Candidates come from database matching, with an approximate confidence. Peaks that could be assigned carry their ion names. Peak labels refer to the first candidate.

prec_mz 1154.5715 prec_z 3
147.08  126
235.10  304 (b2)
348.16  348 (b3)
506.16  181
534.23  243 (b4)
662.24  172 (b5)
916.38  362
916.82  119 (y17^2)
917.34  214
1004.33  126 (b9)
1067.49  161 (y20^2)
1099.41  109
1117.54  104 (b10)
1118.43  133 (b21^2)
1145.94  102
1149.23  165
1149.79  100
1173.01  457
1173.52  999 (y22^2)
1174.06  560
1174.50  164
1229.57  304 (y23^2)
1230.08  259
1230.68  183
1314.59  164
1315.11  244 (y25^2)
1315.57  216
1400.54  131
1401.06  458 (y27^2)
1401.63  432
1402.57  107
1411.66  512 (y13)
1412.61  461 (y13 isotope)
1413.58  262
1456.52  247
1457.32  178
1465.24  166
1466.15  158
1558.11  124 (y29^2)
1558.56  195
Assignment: SM[Oxidation]LWQGDGLLPDTAEPHSVPSPTLPSTEDVIR
Confidence: high, 90%
Modifications: oxidation on M2 | Monoisotopic mass: 3460.6821 Da | Error: +3.1 ppm | Intensity explained: 48% | Bond coverage: 11 of 31 | Source protein: ARF GTPase-activating protein GIT2 (Git2, Q9JLQ2) | Taxon: Mus musculus | Observed mass: 3460.693 Da

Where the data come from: This one is from Mus musculus. Proteins were proteolysed with trypsin. Fragmentation was carried out by HCD, with Orbitrap Fusion Lumos as the instrument. Low-resolution MS/MS; allow 0.5 m/z on fragment masses.